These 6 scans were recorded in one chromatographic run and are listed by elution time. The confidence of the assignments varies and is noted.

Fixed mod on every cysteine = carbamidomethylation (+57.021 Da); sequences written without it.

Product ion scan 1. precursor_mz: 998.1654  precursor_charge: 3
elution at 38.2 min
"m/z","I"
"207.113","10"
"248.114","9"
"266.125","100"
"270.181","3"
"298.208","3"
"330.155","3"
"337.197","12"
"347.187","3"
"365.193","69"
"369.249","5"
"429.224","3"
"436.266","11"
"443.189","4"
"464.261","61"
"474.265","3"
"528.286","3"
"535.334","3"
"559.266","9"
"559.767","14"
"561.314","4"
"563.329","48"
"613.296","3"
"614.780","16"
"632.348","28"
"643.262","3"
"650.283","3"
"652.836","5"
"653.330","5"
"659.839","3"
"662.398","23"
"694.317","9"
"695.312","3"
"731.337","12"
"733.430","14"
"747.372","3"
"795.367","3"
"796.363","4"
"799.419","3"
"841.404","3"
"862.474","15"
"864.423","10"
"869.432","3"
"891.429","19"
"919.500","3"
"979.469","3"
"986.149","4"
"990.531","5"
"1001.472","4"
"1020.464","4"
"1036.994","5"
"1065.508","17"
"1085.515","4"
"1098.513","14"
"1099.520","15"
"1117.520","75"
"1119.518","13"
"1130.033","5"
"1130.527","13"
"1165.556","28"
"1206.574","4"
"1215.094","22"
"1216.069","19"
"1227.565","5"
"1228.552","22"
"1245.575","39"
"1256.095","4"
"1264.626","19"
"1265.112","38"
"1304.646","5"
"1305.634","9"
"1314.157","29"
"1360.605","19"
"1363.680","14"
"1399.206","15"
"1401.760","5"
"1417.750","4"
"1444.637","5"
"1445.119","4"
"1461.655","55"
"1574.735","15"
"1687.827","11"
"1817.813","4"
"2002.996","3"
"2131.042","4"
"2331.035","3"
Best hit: GHAVVVVAEGAGQELITDQPEGSDASGNRK at M+1
Probability correct: 0.99
Lower-ranked matches: -
Monoisotopic mass: 2990.4694 Da; Share of listed intensity explained: 84%; Bonds covered: 21 of 29; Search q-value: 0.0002; Source protein: ATP-dependent 6-phosphofructokinase (pfkA, Q0RHK8)
Fragment annotation:
248.114  b3-H2O
266.125  b3
270.181  AVV internal
337.197  a4
347.187  b4-H2O
365.193  b4
369.249  AVVV internal
436.266  a5
464.261  b5
535.334  a6
559.266  y11^2
559.767  y11^2+i
561.314  y5
563.329  b6
614.780  y12-NH3^2
632.348  y6
652.836  b14^2
662.398  b7
731.337  y14^2
733.430  b8
747.372  y7
862.474  b9
891.429  y9
919.500  b10
990.531  b11
1001.472  y19^2
1020.464  y10
1036.994  y20^2
1065.508  y21^2
1099.520  y11-H2O
1117.520  y11
1130.033  y22^2
1130.527  y22^2+i
1165.556  y23^2
1206.574  y24-NH3^2
1215.094  y24^2
1216.069  b25^2
1227.565  y12-H2O
1228.552  y12-NH3
1245.575  y12
1256.095  y25-NH3^2
1264.626  y25^2
1304.646  b14
1305.634  y26-NH3^2
1314.157  y26^2
1360.605  y13
1363.680  y27^2
1399.206  y28^2
1417.750  b15
1444.637  y14-NH3
1461.655  y14
1574.735  y15
1687.827  y16

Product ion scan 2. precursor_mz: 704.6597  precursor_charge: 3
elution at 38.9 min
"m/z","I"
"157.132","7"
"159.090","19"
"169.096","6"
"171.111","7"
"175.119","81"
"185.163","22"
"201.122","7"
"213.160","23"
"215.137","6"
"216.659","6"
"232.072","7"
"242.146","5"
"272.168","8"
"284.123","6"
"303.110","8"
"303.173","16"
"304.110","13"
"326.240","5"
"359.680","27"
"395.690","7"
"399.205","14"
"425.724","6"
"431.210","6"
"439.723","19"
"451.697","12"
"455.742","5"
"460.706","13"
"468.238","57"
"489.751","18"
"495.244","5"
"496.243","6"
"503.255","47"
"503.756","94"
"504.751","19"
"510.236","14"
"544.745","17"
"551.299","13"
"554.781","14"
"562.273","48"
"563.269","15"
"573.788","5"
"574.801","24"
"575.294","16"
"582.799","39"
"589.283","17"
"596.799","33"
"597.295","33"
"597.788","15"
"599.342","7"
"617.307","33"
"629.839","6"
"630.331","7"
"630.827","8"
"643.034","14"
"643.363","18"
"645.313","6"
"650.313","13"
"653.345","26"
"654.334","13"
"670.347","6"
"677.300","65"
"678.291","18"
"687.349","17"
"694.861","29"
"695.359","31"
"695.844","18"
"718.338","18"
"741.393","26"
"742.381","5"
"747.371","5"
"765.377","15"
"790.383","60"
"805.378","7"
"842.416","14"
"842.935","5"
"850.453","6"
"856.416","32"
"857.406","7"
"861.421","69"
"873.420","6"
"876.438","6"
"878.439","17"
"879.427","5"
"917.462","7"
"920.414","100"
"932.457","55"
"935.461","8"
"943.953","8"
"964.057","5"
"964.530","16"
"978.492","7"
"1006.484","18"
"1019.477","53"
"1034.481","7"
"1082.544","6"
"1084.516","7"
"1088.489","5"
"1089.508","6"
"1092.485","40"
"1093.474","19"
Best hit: RAM[Oxidation]EITSDVCAALDYSHR at M+1
Probability correct: 0.99
Lower-ranked matches: -
Monoisotopic mass: 2109.9572 Da; Share of listed intensity explained: 40%; Bonds covered: 12 of 17; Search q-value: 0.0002; Source protein: non-specific serine/threonine protein kinase (FRAAL6755, Q0RB10)
Fragment annotation:
175.119  y1
303.110  CAA internal
304.110  TSD internal
359.680  b6^2
395.690  y6^2
399.205  y3
431.210  y7^2
451.697  b8-H2O^2
460.706  b8^2
510.236  b9^2
562.273  y4
617.307  b5
677.300  y5
790.383  y6
805.378  b7
856.416  b8-CH4SO
861.421  y7
920.414  b8
932.457  y8
1019.477  b9
1092.485  y9

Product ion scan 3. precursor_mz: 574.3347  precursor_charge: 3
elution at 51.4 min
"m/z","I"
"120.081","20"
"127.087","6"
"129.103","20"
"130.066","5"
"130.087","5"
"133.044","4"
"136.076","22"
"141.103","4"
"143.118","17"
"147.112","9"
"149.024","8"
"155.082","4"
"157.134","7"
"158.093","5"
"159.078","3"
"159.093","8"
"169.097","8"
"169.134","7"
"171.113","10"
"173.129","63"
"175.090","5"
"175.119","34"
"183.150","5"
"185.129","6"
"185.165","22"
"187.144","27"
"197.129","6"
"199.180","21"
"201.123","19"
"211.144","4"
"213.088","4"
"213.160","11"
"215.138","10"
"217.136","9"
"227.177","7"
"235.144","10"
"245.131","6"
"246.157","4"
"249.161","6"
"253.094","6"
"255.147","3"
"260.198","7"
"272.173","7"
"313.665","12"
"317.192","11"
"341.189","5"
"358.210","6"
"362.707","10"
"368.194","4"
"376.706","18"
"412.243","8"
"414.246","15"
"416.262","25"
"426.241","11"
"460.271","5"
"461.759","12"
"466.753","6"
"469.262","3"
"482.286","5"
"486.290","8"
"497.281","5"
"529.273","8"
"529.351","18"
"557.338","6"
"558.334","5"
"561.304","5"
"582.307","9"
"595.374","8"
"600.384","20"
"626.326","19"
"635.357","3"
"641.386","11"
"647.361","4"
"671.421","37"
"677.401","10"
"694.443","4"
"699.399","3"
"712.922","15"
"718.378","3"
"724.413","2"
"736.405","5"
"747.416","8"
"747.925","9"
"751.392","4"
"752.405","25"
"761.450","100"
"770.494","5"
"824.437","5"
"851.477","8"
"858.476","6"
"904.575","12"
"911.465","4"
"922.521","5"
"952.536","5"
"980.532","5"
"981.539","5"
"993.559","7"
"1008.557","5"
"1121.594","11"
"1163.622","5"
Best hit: LIPDIRDQVIAPELK at M+1
Probability correct: 0.40
Lower-ranked matches: LIPDIRDQ[Deamidated]VIAPELK (prob. 0.15); other (prob. 0.45)
Deamidation and a 13C precursor both add about 1 Da.
Fragment annotation (top candidate):
129.103  y1-H2O
130.087  y1-NH3
147.112  y1
199.180  a2
227.177  b2
260.198  y2
412.243  b7^2
469.262  y4-NH3
486.290  y4
557.338  y5
641.386  y11^2
747.416  y13^2
747.925  y13^2+i

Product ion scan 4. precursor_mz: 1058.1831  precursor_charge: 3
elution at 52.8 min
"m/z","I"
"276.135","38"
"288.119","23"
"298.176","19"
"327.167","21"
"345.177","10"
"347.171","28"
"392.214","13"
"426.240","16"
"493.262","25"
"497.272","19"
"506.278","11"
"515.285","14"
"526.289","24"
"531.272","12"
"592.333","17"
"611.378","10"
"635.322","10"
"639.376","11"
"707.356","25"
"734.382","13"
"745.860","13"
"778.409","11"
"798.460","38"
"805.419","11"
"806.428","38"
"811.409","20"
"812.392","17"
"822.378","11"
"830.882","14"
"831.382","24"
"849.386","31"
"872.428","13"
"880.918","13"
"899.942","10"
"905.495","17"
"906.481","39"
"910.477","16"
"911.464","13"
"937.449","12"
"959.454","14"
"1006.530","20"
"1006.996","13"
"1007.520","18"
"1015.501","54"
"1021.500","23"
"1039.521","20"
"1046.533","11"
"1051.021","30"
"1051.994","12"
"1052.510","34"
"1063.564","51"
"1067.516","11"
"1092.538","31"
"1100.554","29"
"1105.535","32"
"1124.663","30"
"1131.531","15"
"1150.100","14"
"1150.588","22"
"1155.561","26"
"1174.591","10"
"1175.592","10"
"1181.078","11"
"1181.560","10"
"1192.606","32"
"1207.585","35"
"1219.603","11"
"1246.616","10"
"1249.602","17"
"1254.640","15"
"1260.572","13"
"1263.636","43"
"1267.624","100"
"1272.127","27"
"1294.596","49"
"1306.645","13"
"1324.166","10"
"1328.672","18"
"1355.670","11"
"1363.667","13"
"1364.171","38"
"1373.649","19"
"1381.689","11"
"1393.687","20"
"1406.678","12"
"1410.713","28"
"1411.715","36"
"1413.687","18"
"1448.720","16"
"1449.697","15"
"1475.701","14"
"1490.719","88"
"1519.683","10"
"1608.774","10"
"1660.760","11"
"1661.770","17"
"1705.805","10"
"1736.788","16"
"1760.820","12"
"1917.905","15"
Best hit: FQAVDLHVESKPDNTPVSDADTAVESMIR at M+1
Probability correct: 0.99
Lower-ranked matches: -
Monoisotopic mass: 3170.5190 Da; Share of listed intensity explained: 37%; Bonds covered: 20 of 28; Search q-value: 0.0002; Source protein: Histidinol-phosphatase (FRAAL6017, Q0RD32)
Fragment annotation:
276.135  b2
288.119  ADT internal
298.176  TPV internal
327.167  ESK-H2O internal
345.177  ESK internal
347.171  b3
506.278  y4
635.322  y5
734.382  y6
745.860  y14^2
805.419  y7
806.428  y7+i
811.409  b7
880.918  b16-H2O^2
906.481  y8
910.477  b8
959.454  y18^2
1021.500  y9
1039.521  b9
1067.516  b20-NH3^2
1092.538  y10
1131.531  y21^2
1181.078  y22^2
1207.585  y11
1249.602  y23^2
1254.640  b11
1294.596  y12
1363.667  y25^2
1364.171  y25^2+i
1393.687  y13
1448.720  y27^2
1449.697  b13-NH3
1490.719  y14
1705.805  y16
1917.905  y18

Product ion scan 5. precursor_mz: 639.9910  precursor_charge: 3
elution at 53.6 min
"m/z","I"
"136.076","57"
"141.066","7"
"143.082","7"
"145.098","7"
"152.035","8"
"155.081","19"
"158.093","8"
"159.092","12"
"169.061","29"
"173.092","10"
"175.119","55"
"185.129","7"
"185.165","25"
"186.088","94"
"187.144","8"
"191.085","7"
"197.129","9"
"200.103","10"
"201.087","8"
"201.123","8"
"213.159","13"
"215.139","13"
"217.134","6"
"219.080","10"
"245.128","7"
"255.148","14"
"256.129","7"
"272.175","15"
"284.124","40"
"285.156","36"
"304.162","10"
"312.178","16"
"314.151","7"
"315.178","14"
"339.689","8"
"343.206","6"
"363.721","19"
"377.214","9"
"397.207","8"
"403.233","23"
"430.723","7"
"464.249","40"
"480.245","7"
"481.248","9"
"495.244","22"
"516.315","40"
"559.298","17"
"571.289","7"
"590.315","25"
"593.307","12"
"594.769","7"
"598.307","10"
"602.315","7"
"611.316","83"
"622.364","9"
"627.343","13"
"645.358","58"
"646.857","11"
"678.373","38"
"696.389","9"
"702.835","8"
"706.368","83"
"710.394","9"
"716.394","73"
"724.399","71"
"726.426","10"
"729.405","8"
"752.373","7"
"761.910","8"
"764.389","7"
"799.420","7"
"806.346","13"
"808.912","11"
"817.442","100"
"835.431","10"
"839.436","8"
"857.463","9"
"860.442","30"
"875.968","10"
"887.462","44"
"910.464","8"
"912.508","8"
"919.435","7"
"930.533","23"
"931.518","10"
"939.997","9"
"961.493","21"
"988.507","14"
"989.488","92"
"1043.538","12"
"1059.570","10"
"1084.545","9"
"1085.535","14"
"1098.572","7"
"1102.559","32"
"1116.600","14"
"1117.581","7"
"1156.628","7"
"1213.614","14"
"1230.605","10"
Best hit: GQVLSMAQNTYLFSTTR at M+1
Probability correct: 0.99
Lower-ranked matches: -
Monoisotopic mass: 1915.9462 Da; Share of listed intensity explained: 32%; Bonds covered: 11 of 16; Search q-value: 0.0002; Source protein: Carnitine O-acetyltransferase (FRAAL1805, Q0RPS4)
Fragment annotation:
136.076  Y immonium
158.093  a2
169.061  b2-NH3
175.119  y1
186.088  b2
285.156  b3
377.214  y3
464.249  y4
593.307  y5-H2O
598.307  b6-H2O
611.316  y5
724.399  y6
887.462  y7
988.507  y8
1084.545  y9-H2O
1085.535  y9-NH3
1102.559  y9
1230.605  y10

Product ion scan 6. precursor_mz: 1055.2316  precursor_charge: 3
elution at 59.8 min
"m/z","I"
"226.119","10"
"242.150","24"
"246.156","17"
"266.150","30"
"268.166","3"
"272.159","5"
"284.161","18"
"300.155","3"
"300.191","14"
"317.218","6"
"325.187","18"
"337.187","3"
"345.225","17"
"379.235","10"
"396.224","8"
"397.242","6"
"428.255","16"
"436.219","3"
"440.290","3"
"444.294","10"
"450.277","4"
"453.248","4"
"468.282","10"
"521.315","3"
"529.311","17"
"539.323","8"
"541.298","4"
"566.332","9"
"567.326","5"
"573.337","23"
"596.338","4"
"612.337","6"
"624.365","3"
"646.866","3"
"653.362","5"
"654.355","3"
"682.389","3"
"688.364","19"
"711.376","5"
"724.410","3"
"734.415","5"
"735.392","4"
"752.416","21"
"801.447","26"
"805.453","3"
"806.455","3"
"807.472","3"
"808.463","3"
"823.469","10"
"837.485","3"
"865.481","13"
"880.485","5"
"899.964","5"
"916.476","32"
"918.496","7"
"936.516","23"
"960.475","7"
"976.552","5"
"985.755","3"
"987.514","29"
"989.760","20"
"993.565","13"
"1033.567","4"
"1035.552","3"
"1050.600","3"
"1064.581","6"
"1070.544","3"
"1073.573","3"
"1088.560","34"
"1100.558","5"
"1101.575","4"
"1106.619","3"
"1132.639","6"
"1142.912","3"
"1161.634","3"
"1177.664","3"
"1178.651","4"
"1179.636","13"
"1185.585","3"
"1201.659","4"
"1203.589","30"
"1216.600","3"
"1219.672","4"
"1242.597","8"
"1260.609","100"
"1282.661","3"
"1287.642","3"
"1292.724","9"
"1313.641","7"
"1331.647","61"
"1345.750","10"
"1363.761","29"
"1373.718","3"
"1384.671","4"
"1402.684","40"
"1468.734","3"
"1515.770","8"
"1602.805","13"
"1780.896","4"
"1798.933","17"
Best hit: SVLQPQVAGLGELAPVSLAAGDTADLDEVVAR at M+2
Probability correct: 0.99
Lower-ranked matches: -
Monoisotopic mass: 3160.6616 Da; Share of listed intensity explained: 75%; Bonds covered: 24 of 31; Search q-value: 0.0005; Source protein: Transcription-repair-coupling factor (mfd, Q0RCG4)
Fragment annotation:
226.119  QP internal
242.150  LQ internal
246.156  y2
266.150  PVS-H2O internal
268.166  APV internal
272.159  SLA internal
284.161  PVS internal
300.155  LGE internal
300.191  b3
325.187  PQV internal
345.225  y3
396.224  PQVA internal
397.242  PVSL internal
428.255  b4
444.294  y4
453.248  QPQV internal
468.282  PVSLA internal
539.323  PVSLAA internal
566.332  PQVAGL internal
573.337  y5
653.362  b6
688.364  y6
734.415  b7-H2O
801.447  y7
805.453  b8-H2O
806.455  b8-H2O+i
823.469  b8
880.485  b9
899.964  y18^2
916.476  y8
976.552  b10-NH3
987.514  y9
1033.567  b11-NH3
1050.600  b11
1070.544  y10-H2O
1088.560  y10
1161.634  b12-H2O
1179.636  b12
1185.585  y11-H2O
1203.589  y11
1242.597  y12-H2O
1260.609  y12
1292.724  b13
1313.641  y13-H2O
1331.647  y13
1345.750  b14-H2O
1363.761  b14
1384.671  y14-H2O
1402.684  y14
1515.770  y15
1602.805  y16
1780.896  y18-H2O
1798.933  y18

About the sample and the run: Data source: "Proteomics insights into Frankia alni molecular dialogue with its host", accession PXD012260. The sample is from Frankia alni ACN14a. Recorded for this sample: strain: ACN14a. The proteins were cleaved with trypsin. Which instrument? Q Exactive.